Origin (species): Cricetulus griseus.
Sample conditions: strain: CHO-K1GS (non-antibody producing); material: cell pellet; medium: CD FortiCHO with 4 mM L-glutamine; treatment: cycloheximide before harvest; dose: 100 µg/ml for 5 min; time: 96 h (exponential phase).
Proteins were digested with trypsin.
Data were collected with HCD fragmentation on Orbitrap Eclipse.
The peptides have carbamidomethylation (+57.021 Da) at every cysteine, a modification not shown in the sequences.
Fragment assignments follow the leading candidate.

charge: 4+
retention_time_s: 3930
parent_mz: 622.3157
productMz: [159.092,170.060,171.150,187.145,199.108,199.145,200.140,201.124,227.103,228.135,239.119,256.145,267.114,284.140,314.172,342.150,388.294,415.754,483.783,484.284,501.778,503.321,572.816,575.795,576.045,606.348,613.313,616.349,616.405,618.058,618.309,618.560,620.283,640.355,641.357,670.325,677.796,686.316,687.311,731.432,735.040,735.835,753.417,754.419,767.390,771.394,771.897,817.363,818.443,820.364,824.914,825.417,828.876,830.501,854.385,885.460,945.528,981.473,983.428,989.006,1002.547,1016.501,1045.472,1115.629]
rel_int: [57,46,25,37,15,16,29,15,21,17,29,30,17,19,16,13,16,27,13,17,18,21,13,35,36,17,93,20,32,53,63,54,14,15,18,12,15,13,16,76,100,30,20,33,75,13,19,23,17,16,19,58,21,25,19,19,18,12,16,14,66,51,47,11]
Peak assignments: 735.040 y20³⁺, 731.432 y6, 767.390 y21³⁺, 1002.547 y9, 618.309 precursor-NH3⁴⁺ 13C, 159.092 imm(W), 618.560 precursor-NH3⁴⁺ 13C2, 618.058 precursor-NH3⁴⁺, 576.045 y21⁴⁺ 13C, 575.795 y21⁴⁺, 616.405 y5, 256.145 a2, 415.754 y7²⁺, 830.501 y7, 503.321 y4, 828.876 b15²⁺, 284.140 b2, 945.528 y8, 501.778 y9²⁺, 314.172 EAL internal, 820.364 b15-NH3²⁺, 388.294 y3, 677.796 b12-NH3²⁺, 989.006 y18²⁺, 686.316 b12²⁺, 1115.629 y10
Peptide: WPPEDETSKTEALGDVDLDLKK
ID confidence: 0.99
Calculated mass: 2485.2224 Da
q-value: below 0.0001
Measured neutral mass: 2485.234 Da
Residues whose order the peaks leave open: P3-E4, D5-A12, L20-K22